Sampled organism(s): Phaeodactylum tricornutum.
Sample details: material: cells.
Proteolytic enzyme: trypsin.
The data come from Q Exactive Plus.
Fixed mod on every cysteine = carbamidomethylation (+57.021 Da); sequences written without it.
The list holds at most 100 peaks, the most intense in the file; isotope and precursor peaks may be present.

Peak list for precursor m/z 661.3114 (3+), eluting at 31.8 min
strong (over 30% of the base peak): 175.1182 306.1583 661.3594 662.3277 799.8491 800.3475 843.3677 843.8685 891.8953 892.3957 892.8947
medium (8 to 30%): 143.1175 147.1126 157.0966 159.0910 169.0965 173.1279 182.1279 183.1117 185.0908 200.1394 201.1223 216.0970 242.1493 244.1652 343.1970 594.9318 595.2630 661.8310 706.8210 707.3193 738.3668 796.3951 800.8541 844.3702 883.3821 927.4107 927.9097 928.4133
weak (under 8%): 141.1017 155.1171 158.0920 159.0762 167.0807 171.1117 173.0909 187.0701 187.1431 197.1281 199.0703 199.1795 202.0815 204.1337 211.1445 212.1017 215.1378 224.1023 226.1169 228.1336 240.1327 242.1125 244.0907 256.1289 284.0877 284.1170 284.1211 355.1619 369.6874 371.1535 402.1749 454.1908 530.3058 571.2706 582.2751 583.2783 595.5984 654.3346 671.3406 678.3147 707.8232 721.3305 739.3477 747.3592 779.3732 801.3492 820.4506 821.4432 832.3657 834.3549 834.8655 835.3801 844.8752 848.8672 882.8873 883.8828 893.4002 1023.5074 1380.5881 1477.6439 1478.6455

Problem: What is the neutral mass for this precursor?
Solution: The m/z less the proton mass (1.00728), all multiplied by 3, is 1980.912 Da.

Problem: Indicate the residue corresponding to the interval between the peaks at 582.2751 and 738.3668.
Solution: The gap comes to 156.0917. The residue that fits is arginine (R), residue mass 156.1011.

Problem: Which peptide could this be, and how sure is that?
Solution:
  KAPSGEGTNTWDRFEMR - secure

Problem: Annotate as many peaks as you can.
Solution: 141.1017 [int(AP-CO)], 157.0966 [int(PS-CO)], 158.0920 [y1-NH3], 159.0762 [int(GT)], 159.0910 [imm W], 167.0807 [int(PS-H2O)], 169.0965 [int(AP)], 175.1182 [y1], 182.1279 [b2-H2O], 183.1117 [b2-NH3], 185.0908 [int(PS)], 187.0701 [int(GE)], 200.1394 [b2], 216.0970 [int(TN)], 224.1023 [int(PSG-H2O)], 242.1125 [int(PSG)], 244.0907 [int(GEG)], 256.1289 [int(APS)], 306.1583 [y2], 369.6874 [y5^2], 371.1535 [int(PSGE)], 402.1749 [int(NTW)], 582.2751 [y4], 583.2783 [y4 isotope], 594.9318 [y15^3], 595.2630 [y15^3 isotope], 595.5984 [y15^3 2nd isotope], 678.3147 [y10^2], 706.8210 [y11^2], 707.3193 [y11^2 isotope], 707.8232 [y11^2 2nd isotope], 738.3668 [y5], 799.8491 [y13^2], 800.3475 [y13^2 isotope], 800.8541 [y13^2 2nd isotope], 801.3492 [y13^2 3rd isotope], 834.3549 [y14-H2O^2], 835.3801 [y6-H2O], 843.3677 [y14^2], 843.8685 [y14^2 isotope], 844.3702 [y14^2 2nd isotope], 844.8752 [y14^2 3rd isotope], 882.8873 [y15-H2O^2], 883.3821 [y15-NH3^2], 883.8828 [y15-NH3^2 isotope], 891.8953 [y15^2], 892.3957 [y15^2 isotope], 892.8947 [y15^2 2nd isotope], 893.4002 [y15^2 3rd isotope], 927.4107 [y16^2], 927.9097 [y16^2 isotope], 928.4133 [y16^2 2nd isotope]